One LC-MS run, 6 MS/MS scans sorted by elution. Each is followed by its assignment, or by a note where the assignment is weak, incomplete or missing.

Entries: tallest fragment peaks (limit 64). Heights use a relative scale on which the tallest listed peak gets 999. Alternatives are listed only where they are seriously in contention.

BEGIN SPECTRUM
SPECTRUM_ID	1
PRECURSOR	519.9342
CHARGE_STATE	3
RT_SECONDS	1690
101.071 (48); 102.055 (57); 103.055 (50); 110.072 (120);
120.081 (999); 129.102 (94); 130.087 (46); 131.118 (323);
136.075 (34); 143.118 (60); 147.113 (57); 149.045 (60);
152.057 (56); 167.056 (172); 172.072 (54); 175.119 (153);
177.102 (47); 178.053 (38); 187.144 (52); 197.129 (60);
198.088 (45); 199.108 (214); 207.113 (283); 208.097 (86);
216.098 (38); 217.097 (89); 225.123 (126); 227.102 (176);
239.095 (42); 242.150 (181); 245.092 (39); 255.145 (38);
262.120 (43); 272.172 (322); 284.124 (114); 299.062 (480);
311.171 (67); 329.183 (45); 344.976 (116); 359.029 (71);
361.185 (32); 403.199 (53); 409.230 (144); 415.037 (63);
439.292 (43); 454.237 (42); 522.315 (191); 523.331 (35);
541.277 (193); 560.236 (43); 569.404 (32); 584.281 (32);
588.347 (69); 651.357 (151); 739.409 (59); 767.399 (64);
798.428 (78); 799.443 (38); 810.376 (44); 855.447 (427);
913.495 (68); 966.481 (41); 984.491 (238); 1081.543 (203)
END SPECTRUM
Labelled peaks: 175.119 (y1 +R), 272.172 (y2 +P), 409.230 (y3 +H), 522.315 (y4 +L), 651.357 (y5 +E), 798.428 (y6 +F), 855.447 (y7 +G), 984.491 (y8 +E), 1081.543 (y9 +P), 541.277 (y9(2+)), 242.150 (b2 +LQ), 329.183 (b3 +S), 255.145 (y2-17), 966.481 (y8-18), 225.123 (b2-17), 311.171 (b3-18), 198.088 (int QS-18), 199.108 (int PE-28), 216.098 (int QS), 227.102 (int PE), 284.124 (int PEG), 560.236 (int PEGFE), 101.071 (Imm-Q), 102.055 (Imm-E), 110.072 (Imm-H), 120.081 (Imm-F)
Sequences that fit:
- LQSFPEGFELHPR isolated at M+1 (very high)
Molecular formula: C72H105N19O20 | Matched intensity: 59%

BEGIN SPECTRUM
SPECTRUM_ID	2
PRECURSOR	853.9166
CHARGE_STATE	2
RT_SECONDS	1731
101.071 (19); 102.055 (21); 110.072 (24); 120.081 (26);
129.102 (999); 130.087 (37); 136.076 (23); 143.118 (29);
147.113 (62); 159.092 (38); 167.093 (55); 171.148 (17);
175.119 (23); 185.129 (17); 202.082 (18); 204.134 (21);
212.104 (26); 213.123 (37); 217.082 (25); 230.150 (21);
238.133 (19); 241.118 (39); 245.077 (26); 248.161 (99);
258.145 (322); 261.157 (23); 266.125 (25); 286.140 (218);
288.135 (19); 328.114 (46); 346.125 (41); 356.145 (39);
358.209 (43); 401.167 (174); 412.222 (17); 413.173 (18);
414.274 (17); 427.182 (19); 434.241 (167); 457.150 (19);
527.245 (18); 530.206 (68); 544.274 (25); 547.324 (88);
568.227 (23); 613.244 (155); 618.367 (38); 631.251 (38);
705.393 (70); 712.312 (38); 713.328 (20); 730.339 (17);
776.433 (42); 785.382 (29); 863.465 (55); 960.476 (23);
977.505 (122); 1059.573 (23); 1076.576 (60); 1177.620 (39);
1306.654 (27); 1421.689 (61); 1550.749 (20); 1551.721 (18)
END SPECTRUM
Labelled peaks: 147.113 (y1 +K), 248.161 (y2 +T), 434.241 (y3 +W), 547.324 (y4 +L), 618.367 (y5 +A), 705.393 (y6 +S), 776.433 (y7 +A), 863.465 (y8 +S), 977.505 (y9 +N), 1076.576 (y10 +V), 1177.620 (y11 +T), 1306.654 (y12 +E), 1421.689 (y13 +D), 286.140 (b2 +[+43.0058]-IE), 401.167 (b3 +D), 530.206 (b4 +E), 631.251 (b5 +T), 130.087 (y1-17), 230.150 (y2-18), 960.476 (y9-17), 613.244 (b5-18), 712.312 (b6-18), 129.102 (a1), 258.145 (a2), 185.129 (int AL), 202.082 (int NS), 217.082 (int ED-28), 245.077 (int ED), 288.135 (int WT), 328.114 (int DET-18), 346.125 (int DET), 102.055 (Imm-E), 159.092 (Imm-W)
Sequences that fit:
- [+43.0058]-IEDETVNSASALWTK (high)
Molecular formula: C73H115N19O28 | Matched intensity: 81%

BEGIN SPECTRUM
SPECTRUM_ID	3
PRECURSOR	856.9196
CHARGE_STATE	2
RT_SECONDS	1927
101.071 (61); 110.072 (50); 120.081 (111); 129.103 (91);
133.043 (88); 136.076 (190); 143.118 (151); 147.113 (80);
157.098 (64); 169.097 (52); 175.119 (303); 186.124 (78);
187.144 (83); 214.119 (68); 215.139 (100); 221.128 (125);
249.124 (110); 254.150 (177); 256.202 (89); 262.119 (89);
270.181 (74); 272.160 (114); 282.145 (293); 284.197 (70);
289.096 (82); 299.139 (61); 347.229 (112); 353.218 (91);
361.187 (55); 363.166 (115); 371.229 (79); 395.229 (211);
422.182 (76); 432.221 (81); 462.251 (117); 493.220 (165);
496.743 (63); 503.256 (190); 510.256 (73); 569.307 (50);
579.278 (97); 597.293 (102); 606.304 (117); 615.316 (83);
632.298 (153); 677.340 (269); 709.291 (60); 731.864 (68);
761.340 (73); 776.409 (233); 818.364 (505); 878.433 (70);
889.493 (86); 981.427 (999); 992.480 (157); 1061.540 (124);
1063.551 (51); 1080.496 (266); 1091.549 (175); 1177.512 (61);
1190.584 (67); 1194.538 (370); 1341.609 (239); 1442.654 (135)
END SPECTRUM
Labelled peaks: 175.119 (y1 +R), 432.221 (y4 +GAE), 503.256 (y5 +A), 632.298 (y6 +E), 761.340 (y7 +E), 818.364 (y8 +G), 981.427 (y9 +Y), 1080.496 (y10 +V), 1194.538 (y11 +N), 1341.609 (y12 +F), 1442.654 (y13 +T), 157.098 (b2 +VG), 270.181 (b3 +I), 371.229 (b4 +T), 1177.512 (y11-17), 353.218 (b4-18), 615.316 (b6-17), 129.103 (a2), 186.124 (int NV-28), 187.144 (int IT-28), 214.119 (int NV), 215.139 (int IT), 221.128 (int TF-28), 249.124 (int TF), 254.150 (int GIT-18), 262.119 (int FN), 272.160 (int GIT), 361.187 (int FNV), 363.166 (int TFN), 120.081 (Imm-F), 136.076 (Imm-Y)
Sequences that fit:
- VGITFNVYGEEAGAER isolated at M+1 (very high)
Molecular formula: C75H114N20O26 | Matched intensity: 59%

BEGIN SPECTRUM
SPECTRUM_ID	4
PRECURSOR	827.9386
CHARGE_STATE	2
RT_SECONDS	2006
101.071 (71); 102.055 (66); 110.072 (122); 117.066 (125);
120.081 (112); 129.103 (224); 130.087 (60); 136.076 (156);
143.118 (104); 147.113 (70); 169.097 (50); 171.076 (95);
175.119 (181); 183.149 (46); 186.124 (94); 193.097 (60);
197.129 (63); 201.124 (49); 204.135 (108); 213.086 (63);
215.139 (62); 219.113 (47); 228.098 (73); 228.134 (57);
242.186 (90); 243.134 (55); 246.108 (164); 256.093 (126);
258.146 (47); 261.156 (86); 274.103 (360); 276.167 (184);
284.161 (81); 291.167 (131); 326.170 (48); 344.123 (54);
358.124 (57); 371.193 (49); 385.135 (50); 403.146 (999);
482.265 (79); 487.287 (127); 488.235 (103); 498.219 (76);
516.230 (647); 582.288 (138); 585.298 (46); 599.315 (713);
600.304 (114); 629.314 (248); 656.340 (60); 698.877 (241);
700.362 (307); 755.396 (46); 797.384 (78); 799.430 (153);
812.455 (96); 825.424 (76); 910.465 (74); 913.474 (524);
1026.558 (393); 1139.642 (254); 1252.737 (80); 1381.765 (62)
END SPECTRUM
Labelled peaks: 175.119 (y1 +R), 276.167 (y2 +T), 599.315 (y5 +PPE), 700.362 (y6 +T), 799.430 (y7 +V), 913.474 (y8 +N), 1026.558 (y9 +I), 1139.642 (y10 +L), 1252.737 (y11 +I), 1381.765 (y12 +E), 274.103 (b2 +[+57.0215]-SE), 403.146 (b3 +E), 516.230 (b4 +I), 629.314 (b5 +L), 582.288 (y5-17), 256.093 (b2-18), 385.135 (b3-18), 498.219 (b4-18), 117.066 (a1), 246.108 (a2), 488.235 (a4), 201.124 (int VT), 215.139 (int EI-28), 228.134 (int IN), 243.134 (int EI), 102.055 (Imm-E)
Sequences that fit:
- [+57.0215]-SEEILINVTPPETR (moderate)

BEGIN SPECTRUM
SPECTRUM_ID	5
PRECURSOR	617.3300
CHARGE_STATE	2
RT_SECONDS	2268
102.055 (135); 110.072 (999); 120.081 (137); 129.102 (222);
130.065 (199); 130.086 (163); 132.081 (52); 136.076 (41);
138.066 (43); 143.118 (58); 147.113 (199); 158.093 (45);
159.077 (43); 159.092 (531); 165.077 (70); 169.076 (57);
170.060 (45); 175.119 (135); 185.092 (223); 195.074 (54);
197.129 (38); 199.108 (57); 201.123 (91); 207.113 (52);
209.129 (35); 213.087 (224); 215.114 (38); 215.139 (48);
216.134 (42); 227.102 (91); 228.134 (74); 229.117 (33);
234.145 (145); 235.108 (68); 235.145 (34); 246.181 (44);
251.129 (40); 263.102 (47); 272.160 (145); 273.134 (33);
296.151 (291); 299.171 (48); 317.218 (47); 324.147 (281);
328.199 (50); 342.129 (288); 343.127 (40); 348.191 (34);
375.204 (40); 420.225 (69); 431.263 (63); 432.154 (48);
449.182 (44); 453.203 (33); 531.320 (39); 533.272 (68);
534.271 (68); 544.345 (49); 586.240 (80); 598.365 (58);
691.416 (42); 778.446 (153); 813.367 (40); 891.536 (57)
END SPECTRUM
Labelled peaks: 147.113 (y1 +K), 246.181 (y2 +V), 317.218 (y3 +A), 431.263 (y4 +N), 544.345 (y5 +L), 691.416 (y6 +F), 778.446 (y7 +S), 891.536 (y8 +I), 213.087 (b2 +DP), 342.129 (b3 +E), 129.102 (y1-18), 130.086 (y1-17), 195.074 (b2-18), 185.092 (a2), 299.171 (int LNA), 348.191 (int ISF), 375.204 (int FLN), 102.055 (Imm-E), 120.081 (Imm-F)
Sequences that fit:
- DPEISFLNAVK isolated at M+1 (very high)
Molecular formula: C56H89N13O18 | Matched intensity: 32%

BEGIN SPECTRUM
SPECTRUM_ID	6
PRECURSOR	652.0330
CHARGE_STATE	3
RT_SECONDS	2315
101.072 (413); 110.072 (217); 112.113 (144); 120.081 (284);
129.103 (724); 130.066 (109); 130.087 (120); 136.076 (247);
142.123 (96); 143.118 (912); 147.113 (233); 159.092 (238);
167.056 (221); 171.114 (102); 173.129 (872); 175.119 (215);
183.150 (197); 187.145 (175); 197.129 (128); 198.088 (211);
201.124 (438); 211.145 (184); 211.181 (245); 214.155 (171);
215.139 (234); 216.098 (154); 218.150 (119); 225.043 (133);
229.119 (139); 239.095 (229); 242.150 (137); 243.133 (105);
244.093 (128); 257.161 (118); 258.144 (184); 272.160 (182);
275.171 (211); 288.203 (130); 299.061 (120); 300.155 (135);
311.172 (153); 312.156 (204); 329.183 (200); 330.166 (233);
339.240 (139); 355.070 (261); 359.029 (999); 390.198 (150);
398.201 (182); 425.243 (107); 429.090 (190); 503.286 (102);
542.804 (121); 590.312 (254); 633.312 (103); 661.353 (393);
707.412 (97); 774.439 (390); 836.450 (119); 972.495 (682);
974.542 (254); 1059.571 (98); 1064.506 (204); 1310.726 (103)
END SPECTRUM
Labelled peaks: 175.119 (y1 +R), 633.312 (y6), 972.495 (y9 +PLE), 1310.726 (y12 +PLK), 215.139 (b2 +LT), 330.166 (b3 +D), 197.129 (b2-18), 312.156 (b3-18), 425.243 (b4-18), 187.145 (a2), 101.072 (Imm-Q)
Sequences that fit:
- LTDLVTPLKPLEAMAQGR isolated at M+1 (moderate)

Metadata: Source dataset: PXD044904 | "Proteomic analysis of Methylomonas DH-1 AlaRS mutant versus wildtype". The sample derives from Methylomonas sp. The study asks why a single-point mutation (L219M) in alanyl-tRNA synthetase raises lactate tolerance in the methanotroph Methylomonas sp. DH-1. Whole-cell proteomes of strains carrying wild-type AlaRS or AlaRS L219M were compared under normal growth and lactate stress. Conditions of this sample: strain: DH-1; material: cells; medium: nitrate mineral salts medium with 20% methane. The digesting enzyme was trypsin. The measurements used Q Exactive Plus as the mass spectrometer and HCD for fragmentation.